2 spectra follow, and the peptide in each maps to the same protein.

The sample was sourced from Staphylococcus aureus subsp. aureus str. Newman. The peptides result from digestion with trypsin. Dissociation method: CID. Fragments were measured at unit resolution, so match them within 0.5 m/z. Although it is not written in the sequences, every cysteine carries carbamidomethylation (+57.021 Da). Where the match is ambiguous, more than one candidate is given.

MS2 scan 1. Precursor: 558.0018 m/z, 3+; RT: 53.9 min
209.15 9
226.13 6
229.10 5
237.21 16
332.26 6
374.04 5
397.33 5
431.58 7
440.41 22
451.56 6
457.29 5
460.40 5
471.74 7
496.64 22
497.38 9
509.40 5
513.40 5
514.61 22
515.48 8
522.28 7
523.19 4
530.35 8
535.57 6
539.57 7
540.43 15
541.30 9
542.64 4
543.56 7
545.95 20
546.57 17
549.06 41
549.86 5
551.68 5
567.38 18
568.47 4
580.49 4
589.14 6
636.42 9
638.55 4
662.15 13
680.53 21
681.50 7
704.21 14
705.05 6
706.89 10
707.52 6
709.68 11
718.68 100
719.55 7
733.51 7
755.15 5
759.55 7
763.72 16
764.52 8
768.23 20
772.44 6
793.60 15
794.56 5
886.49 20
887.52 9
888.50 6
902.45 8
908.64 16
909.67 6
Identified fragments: y5 = 567.38; y6 +L = 680.53; y7 +L = 793.60; y8 +D = 908.64; y12++ = 662.15; y13++ +I = 718.68; y14++ +V = 768.23; b2 +HV = 237.21; b5 +ITA = 522.28; b6 +N = 636.42; b8++ +KD = 440.41; b12++ = 638.55; b13++ +H = 706.89; b14++ +L = 763.72; y13-H2O++ = 709.68; b3-H2O = 332.26; a2 = 209.15; y5 iso1 = 568.47; y6 iso1 = 681.50; y7 iso1 = 794.56; y8 iso1 = 909.67
Peptide call: HVITANKDLLAVHLK (99%)

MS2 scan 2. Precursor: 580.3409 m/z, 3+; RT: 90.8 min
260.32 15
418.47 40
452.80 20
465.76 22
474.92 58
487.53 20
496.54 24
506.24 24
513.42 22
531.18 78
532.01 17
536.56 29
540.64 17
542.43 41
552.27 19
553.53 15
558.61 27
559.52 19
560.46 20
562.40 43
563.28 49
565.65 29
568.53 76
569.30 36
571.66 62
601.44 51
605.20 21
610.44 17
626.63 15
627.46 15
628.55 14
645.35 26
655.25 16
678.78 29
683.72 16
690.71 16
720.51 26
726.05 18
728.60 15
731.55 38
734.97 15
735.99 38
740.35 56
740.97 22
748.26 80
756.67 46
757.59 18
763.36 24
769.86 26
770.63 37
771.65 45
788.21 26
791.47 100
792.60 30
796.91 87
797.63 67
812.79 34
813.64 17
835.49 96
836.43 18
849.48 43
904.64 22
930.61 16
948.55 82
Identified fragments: y2 +IK = 260.32; y5 +NQV = 601.44; y7 +SF = 835.49; y7++ = 418.47; y8 +L = 948.55; y8++ = 474.92; y13++ = 756.67; b7 = 791.47; b8 +L = 904.64; b8++ = 452.80; b9++ +S = 496.54; b13++ = 740.35; b14++ +I = 796.91; b6-H2O = 610.44; a5 = 513.42; b7 iso1 = 792.60; y7 iso1 = 836.43
Peptide call: KVVITSYLSFNQVIK (99%)

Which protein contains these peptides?
Homoserine dehydrogenase (metL, A0A0H3K8E1).

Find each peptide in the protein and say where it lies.
HVITANKDLLAVHLK (99-113), KVVITSYLSFNQVIK (205-219).

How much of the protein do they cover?
7% of the protein: 30 of 426 residues.